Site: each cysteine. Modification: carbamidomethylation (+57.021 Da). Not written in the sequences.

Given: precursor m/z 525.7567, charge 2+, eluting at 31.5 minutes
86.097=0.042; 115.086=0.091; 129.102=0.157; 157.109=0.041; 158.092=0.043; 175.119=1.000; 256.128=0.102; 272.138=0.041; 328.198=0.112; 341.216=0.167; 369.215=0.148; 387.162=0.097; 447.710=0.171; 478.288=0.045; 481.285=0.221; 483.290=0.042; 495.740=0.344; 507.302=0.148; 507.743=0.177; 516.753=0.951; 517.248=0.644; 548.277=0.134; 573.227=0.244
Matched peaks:
ion	m/z
y1-18	157.11
y1-17	158.09
y1	175.12
b2	272.14
b3	387.16
y7^2	447.71
y3	478.29
precursor-18^2	516.75
precursor-17^2	517.25
b5	573.23
Proposed sequence: RDDADFRR (98%)
Modifications: none | Molecular formula: C42H67N17O15 | Intensity explained: 63% | Bond coverage: 5 of 7 | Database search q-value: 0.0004 | Organism: Pseudomonas putida

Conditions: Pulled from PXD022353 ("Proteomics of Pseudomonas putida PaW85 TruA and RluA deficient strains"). Species sampled: Pseudomonas putida KT2440. enzyme=trypsin. The peptides were measured on LTQ Orbitrap XL.